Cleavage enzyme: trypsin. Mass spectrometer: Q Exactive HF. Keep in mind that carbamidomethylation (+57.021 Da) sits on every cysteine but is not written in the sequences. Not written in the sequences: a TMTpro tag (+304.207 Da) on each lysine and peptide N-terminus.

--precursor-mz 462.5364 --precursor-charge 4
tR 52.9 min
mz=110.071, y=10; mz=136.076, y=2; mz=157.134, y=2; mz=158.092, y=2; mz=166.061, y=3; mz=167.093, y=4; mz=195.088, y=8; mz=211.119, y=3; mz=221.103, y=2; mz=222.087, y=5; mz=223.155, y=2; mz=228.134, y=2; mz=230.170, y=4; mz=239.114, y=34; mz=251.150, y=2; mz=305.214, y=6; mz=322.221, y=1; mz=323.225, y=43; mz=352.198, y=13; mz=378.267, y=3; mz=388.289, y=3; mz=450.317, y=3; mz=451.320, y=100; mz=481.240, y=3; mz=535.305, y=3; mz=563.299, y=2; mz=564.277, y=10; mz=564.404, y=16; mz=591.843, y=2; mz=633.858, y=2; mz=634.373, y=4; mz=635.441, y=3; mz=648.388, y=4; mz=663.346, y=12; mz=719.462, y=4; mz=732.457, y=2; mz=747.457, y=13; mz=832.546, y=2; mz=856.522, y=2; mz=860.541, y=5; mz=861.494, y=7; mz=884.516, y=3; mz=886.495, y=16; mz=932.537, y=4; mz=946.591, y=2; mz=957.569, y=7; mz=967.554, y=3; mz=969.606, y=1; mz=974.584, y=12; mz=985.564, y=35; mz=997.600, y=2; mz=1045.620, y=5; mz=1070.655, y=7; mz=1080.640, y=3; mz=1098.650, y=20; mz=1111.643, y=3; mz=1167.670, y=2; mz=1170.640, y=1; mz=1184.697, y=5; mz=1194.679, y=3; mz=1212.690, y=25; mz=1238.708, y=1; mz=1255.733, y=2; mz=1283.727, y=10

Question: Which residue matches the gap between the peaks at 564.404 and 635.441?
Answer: The separation is 71.037, consistent with alanine (A) at residue mass 71.037.

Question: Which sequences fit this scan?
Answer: {"THIETVINALK": "confident"}

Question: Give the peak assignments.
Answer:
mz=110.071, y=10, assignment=Imm-H; mz=136.076, y=2, assignment=none; mz=157.134, y=2, assignment=none; mz=158.092, y=2, assignment=none; mz=166.061, y=3, assignment=none; mz=167.093, y=4, assignment=none; mz=195.088, y=8, assignment=none; mz=211.119, y=3, assignment=none; mz=221.103, y=2, assignment=none; mz=222.087, y=5, assignment=none; mz=223.155, y=2, assignment=int HI-28; mz=228.134, y=2, assignment=int IN; mz=230.170, y=4, assignment=none; mz=239.114, y=34, assignment=none; mz=251.150, y=2, assignment=int HI; mz=305.214, y=6, assignment=cleaved tag; mz=322.221, y=1, assignment=none; mz=323.225, y=43, assignment=none; mz=352.198, y=13, assignment=none; mz=378.267, y=3, assignment=a1; mz=388.289, y=3, assignment=none; mz=450.317, y=3, assignment=none; mz=451.320, y=100, assignment=y1; mz=481.240, y=3, assignment=int HIET; mz=535.305, y=3, assignment=none; mz=563.299, y=2, assignment=none; mz=564.277, y=10, assignment=none; mz=564.404, y=16, assignment=y2; mz=591.843, y=2, assignment=none; mz=633.858, y=2, assignment=b9-17^2; mz=634.373, y=4, assignment=none; mz=635.441, y=3, assignment=y3; mz=648.388, y=4, assignment=none; mz=663.346, y=12, assignment=none; mz=719.462, y=4, assignment=none; mz=732.457, y=2, assignment=y4-17; mz=747.457, y=13, assignment=none; mz=832.546, y=2, assignment=none; mz=856.522, y=2, assignment=none; mz=860.541, y=5, assignment=none; mz=861.494, y=7, assignment=none; mz=884.516, y=3, assignment=none; mz=886.495, y=16, assignment=b5; mz=932.537, y=4, assignment=none; mz=946.591, y=2, assignment=none; mz=957.569, y=7, assignment=a6; mz=967.554, y=3, assignment=b6-18; mz=969.606, y=1, assignment=none; mz=974.584, y=12, assignment=none; mz=985.564, y=35, assignment=b6; mz=997.600, y=2, assignment=none; mz=1045.620, y=5, assignment=none; mz=1070.655, y=7, assignment=a7; mz=1080.640, y=3, assignment=b7-18; mz=1098.650, y=20, assignment=b7; mz=1111.643, y=3, assignment=none; mz=1167.670, y=2, assignment=none; mz=1170.640, y=1, assignment=none; mz=1184.697, y=5, assignment=a8; mz=1194.679, y=3, assignment=b8-18; mz=1212.690, y=25, assignment=b8; mz=1238.708, y=1, assignment=none; mz=1255.733, y=2, assignment=a9; mz=1283.727, y=10, assignment=b9